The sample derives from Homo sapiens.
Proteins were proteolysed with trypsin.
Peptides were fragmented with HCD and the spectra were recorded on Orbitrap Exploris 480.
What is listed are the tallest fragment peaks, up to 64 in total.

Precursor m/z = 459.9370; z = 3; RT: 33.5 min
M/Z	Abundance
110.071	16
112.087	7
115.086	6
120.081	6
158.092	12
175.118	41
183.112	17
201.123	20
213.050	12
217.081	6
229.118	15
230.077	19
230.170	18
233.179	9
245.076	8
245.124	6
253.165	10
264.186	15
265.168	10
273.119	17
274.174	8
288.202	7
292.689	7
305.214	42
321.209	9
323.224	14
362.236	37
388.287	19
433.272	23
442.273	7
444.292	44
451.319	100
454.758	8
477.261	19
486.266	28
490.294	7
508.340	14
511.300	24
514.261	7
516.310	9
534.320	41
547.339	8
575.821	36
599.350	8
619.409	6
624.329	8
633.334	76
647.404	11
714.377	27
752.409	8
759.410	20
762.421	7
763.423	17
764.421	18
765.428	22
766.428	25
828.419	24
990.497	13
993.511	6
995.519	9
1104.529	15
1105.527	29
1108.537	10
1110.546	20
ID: LRSEIDNVK[TMTpro]
Certainty: 99%
Competing matches: none
PTMs: a TMTpro tag on K9; Theoretical neutral mass: 1376.7948 Da; Error: -4.1 ppm; Explained intensity: 24%; Bonds covered: 6 of 8; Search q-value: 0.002; Measured neutral mass: 1376.789 Da
Annotated peaks:
112.087  immonium R-NH3
253.165  b2-NH3
305.214  cleaved tag
451.319  y1
486.266  b4
511.300  y6 2+
599.350  b5
647.404  y3-NH3
714.377  b6
828.419  b7